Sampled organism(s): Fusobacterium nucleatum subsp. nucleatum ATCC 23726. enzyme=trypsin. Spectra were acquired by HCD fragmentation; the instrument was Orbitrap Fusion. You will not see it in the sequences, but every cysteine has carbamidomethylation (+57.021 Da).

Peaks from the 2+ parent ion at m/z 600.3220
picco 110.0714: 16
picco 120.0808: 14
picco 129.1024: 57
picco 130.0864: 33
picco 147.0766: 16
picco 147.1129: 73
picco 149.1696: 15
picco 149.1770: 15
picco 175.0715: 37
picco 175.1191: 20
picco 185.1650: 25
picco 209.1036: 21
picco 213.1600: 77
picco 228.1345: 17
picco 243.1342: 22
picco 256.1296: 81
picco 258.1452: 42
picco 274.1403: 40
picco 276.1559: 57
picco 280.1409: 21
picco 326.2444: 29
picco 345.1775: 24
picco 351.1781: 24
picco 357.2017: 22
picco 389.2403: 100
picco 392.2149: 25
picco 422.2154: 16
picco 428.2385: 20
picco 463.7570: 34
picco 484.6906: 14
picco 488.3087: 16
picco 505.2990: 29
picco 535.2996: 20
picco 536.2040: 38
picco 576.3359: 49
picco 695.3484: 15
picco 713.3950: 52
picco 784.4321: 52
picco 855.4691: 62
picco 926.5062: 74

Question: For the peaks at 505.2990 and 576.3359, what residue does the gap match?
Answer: Difference 71.0369, in line with alanine (A) (residue mass 71.0371).

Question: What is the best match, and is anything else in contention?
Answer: SSVAAAHALSSAK (99%)

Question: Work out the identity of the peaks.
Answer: 147.1129 -> y1+, 392.2149 -> y4+, 505.2990 -> y5+, 576.3359 -> y6+, 713.3950 -> y7+, 357.2017 -> y7++, 784.4321 -> y8+, 855.4691 -> y9+, 428.2385 -> y9++, 926.5062 -> y10+, 463.7570 -> y10++, 175.0715 -> b2+, 274.1403 -> b3+, 345.1775 -> b4+, 695.3484 -> b8+, 129.1024 -> y1-H2O+, 130.0864 -> y1-NH3+, 256.1296 -> b3-H2O+, 147.0766 -> a2+, 209.1036 -> int(AH), 258.1452 -> int(SVA), 280.1409 -> int(AAH), 351.1781 -> int(AAAH), 110.0714 -> H immonium

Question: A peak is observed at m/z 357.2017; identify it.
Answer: That's y7++ at m/z 357.2017, in other words the last 7 residues (HALSSAK), charge 2+.

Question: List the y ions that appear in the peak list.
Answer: y1, y4, y5, y6, y7, y8, y9 and y10.

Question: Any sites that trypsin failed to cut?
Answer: None present.